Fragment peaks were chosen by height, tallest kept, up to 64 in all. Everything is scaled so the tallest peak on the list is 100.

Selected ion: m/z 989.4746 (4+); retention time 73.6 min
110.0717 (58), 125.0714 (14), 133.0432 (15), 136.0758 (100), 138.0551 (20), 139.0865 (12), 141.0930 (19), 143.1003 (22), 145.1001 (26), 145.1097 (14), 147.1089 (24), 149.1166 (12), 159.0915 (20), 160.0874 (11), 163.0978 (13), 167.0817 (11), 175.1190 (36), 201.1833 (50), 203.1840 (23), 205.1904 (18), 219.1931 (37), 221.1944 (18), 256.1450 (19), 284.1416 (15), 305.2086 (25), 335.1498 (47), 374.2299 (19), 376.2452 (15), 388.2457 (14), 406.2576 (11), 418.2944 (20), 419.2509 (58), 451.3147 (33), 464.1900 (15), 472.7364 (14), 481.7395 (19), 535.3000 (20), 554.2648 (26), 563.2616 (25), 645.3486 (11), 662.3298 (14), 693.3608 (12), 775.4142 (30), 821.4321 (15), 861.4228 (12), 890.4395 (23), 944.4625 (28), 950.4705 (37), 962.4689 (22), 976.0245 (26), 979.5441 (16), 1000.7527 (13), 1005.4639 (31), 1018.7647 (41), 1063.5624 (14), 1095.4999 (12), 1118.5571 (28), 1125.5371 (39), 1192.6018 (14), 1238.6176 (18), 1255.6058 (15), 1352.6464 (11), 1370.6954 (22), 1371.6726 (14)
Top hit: [iTRAQ8plex]-NPETDTYILFNPWC[Carbamidomethyl]EDDAVYLDNEK[iTRAQ8plex]ER, probability 90%
Modified residues: an iTRAQ 8-plex tag on the N-terminus, carbamidomethylation on C14 and an iTRAQ 8-plex tag on K25 | Chemical formula: C161[13C]14H260N42[15N]2O58S | Monoisotopic mass: 3953.8879 Da | Matched intensity: 28% | Protein match: Coagulation factor XIII A chain (F13A1, P00488) | Protein positions: 176-202 | Precursor neutral mass: 3953.869 Da | Order not fixed by the main ion series: P2-E3, T4-D5, L9-C14, E15-D22, N23-E26
Ions assigned:
- Imm-C(cam), 133.0432
- Imm-Y, 136.0758
- Imm-W, 159.0915
- y1, 175.1190
- b1, 419.2509
- b3, 645.3486
- b5, 861.4228
- b6-H2O, 944.4625
- y13^2, 950.4705
- b6, 962.4689
- y5, 979.5441
- b7, 1125.5371
- b8, 1238.6176

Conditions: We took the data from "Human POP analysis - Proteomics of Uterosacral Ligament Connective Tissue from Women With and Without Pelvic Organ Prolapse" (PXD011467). The biological source of the sample is Homo sapiens. Sample details: material: uterosacral ligament connective tissue. The protease used was trypsin. MS instrument: Q Exactive.